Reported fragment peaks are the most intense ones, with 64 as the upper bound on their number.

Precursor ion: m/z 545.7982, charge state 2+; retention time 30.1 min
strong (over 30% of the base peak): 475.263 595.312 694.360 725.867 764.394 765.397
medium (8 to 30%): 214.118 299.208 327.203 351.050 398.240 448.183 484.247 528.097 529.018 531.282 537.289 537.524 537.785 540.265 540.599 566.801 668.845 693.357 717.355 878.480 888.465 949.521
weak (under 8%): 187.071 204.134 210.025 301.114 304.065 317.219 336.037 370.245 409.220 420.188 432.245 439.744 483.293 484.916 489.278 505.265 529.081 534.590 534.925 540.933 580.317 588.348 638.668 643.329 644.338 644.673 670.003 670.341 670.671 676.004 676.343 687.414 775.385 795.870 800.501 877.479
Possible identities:
  AAALANFDLGK	confident, 99%
Modified residues: none
Calculated monoisotopic mass: 1089.5819 Da
Precursor error: -0.0 ppm
Intensity explained: 17%
Cleavages seen: 6 of 10
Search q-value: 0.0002
Taxon: Staphylococcus aureus
Precursor neutral mass: 1089.582 Da
Order not shown by the fragments: N6-F7, G10-K11
Assigned peaks: y7 at 764.39, b4 at 327.20, y6 at 693.36, y3-H2O at 299.21, b5 at 398.24, b3 at 214.12, precursor-NH3²⁺ at 537.29, y4 at 432.25, a5 at 370.25, y2 at 204.13, y3 at 317.22, y8 at 877.48

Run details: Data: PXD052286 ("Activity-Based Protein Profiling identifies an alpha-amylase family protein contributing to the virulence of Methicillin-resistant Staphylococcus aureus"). The sample was sourced from Staphylococcus aureus. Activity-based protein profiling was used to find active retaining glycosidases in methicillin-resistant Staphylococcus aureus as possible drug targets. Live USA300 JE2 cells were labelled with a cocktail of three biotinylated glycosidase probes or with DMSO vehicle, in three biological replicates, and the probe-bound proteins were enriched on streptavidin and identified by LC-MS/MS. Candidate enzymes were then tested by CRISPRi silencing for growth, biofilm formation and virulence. Sample details: strain: USA300 JE2; material: cells; medium: tryptic soy agar with 100 mM MgCl2; time: 24 h growth; extract: streptavidin enrichment of probe-labelled proteins. Enzyme: trypsin. The instrument was LTQ Orbitrap, and the fragmentation method was CID.